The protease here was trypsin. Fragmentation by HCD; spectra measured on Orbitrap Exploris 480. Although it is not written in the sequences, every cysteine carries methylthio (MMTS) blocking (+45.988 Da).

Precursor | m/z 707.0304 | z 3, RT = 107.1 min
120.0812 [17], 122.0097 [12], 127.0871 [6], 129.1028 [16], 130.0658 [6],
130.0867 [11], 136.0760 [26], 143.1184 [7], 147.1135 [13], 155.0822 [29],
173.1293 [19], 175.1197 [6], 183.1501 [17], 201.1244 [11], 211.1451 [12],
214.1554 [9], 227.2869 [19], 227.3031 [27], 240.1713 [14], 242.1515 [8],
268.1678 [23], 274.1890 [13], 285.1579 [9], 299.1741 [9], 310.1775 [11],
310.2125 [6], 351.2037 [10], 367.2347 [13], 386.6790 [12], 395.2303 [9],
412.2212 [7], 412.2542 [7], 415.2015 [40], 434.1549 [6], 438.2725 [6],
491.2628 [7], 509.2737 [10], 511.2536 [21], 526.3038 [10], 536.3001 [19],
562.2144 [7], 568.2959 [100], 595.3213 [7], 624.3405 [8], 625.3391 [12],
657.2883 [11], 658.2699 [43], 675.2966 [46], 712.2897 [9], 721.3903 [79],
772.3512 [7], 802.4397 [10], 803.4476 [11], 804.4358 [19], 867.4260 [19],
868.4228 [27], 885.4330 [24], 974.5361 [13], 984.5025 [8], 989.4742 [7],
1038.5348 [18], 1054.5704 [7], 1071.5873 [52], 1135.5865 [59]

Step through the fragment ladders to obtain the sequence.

The precursor has m/z 707.0304 and charge 3+, which gives a neutral mass of 2118.069 Da.

In the y series, reading runs from the C-terminus and begins at water plus a proton (19.018):
y1 147.1135: +128.0957 = K
y2 310.1775: +163.0640 = Y
y4 511.2536: +201.0761 = a gap consistent with N + S
y5 624.3405: +113.0869 = L/I
y6 721.3903: +97.0498 = P
y7 868.4228: +147.0325 = M(+15.99)
y9 1038.5348: +170.1120 = a gap consistent with A + V, or G + L/I
y10 1135.5865: +97.0517 = P
Beyond the last y ion, up to the whole peptide (MH+): 983.49 = unidentified residues

From the N-terminus, the b series, with one proton (1.007) as its origin:
b2 242.1515: +241.1442 = a gap consistent with L/I + Q
b3 299.1741: +57.0226 = G
b4 412.2542: +113.0801 = L/I
b5 526.3038: +114.0496 = N
b6 675.2966: +148.9928 = C(+45.99)
b7 772.3512: +97.0546 = P
b8 885.4330: +113.0818 = L/I
b9 984.5025: +99.0695 = V

Partial sequence: {241.1442}GLNCPLVP{170.1120}M[+15.9949]PL{201.0761}YK. L is written for L/I.

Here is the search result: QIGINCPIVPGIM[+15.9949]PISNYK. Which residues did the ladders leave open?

- QI: calculated 241.143, observed 241.1442
- GI: calculated 170.106, observed 170.1120
- SN: calculated 201.075, observed 201.0761
The whole peptide comes to 2118.068 Da, against 2118.069 measured.

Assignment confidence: secure, 99%
Peaks accounted for:
* 147.1135 = y1+
* 310.1775 = y2+
* 511.2536 = y4+
* 624.3405 = y5+
* 721.3903 = y6+
* 868.4228 = y7+
* 491.2628 = y8++
* 1038.5348 = y9+
* 1135.5865 = y10+
* 568.2959 = y10++
* 242.1515 = b2+
* 299.1741 = b3+
* 412.2542 = b4+
* 526.3038 = b5+
* 675.2966 = b6+
* 772.3512 = b7+
* 885.4330 = b8+
* 984.5025 = b9+
* 129.1028 = y1-H2O+
* 130.0867 = y1-NH3+
* 974.5361 = y9-CH4SO+
* 1071.5873 = y10-CH4SO+
* 536.3001 = y10-CH4SO++
* 395.2303 = b4-NH3+
* 509.2737 = b5-NH3+
* 657.2883 = b6-H2O+
* 658.2699 = b6-NH3+
* 867.4260 = b8-H2O+
* 214.1554 = a2+
* 127.0871 = internal PG-CO
* 155.0822 = internal PG
* 173.1293 = internal IS-CO
* 183.1501 = internal PI-CO
* 201.1244 = internal IS
* 211.1451 = internal PI
* 268.1678 = internal PGI
* 285.1579 = internal GIN
* 310.2125 = internal PIV
* 367.2347 = internal IVPG
* 412.2212 = internal PISN
* 415.2015 = internal PGIM[+15.9949]
* 434.1549 = internal GINC
* 625.3391 = internal PGIM[+15.9949]PI
* 136.0760 = imm Y